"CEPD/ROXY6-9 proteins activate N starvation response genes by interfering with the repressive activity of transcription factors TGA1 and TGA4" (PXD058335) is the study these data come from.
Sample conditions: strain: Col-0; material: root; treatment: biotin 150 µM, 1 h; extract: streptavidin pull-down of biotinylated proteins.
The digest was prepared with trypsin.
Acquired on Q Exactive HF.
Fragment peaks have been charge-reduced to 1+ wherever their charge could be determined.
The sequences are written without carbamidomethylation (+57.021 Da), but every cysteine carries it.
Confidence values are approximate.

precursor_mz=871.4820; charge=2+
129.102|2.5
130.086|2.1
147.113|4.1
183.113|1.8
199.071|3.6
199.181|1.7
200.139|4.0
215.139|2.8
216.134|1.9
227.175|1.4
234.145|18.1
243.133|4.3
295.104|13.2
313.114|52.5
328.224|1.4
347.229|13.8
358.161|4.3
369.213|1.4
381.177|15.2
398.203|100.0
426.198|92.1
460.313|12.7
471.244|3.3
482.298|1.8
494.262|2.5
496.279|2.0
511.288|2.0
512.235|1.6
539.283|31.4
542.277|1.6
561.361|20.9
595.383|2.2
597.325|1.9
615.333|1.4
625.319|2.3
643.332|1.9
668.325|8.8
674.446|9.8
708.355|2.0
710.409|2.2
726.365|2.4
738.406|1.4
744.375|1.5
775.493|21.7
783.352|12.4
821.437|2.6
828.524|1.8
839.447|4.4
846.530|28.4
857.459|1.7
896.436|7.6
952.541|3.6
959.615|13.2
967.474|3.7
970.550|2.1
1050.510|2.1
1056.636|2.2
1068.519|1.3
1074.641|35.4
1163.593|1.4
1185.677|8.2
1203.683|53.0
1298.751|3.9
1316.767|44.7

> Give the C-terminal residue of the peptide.
Lysine, symbol K.

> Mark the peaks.
y(1) +K at 147.113 | y(2) +S at 234.145 | y(3) +L at 347.229 | y(4) +L at 460.313 | y(5) +T at 561.361 | y(6) +L at 674.446 | y(7) +T at 775.493 | y(8) +A at 846.530 | y(9) +L at 959.615 | y(10) +D at 1074.641 | y(11) +E at 1203.683 | y(12) +L at 1316.767 | b(2) +[-17.0265]-QS at 199.071 | b(3) +N at 313.114 | b(4) +I at 426.198 | b(5) +L at 539.283 | b(6) +E at 668.325 | b(7) +D at 783.352 | b(8) +L at 896.436 | b(9) +A at 967.474 | b(10) +T at 1068.519 | y(1)-18 at 129.102 | y(1)-17 at 130.086 | y(2)-18 at 216.134 | y(8)-18 at 828.524 | y(10)-18 at 1056.636 | y(11)-18 at 1185.677 | y(12)-18 at 1298.751 | b(3)-18 at 295.104 | b(10)-18 at 1050.510 | b(11)-18 at 1163.593 | a(4) at 398.203 | a(5) at 511.288 | internal IL-28 at 199.181 | internal TL at 215.139 | internal IL at 227.175 | internal LE at 243.133 | internal LTL at 328.224 | internal LED at 358.161 | internal ILED at 471.244

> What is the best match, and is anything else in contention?
[-17.0265]-QSNILEDLATLTLLSK, 0.99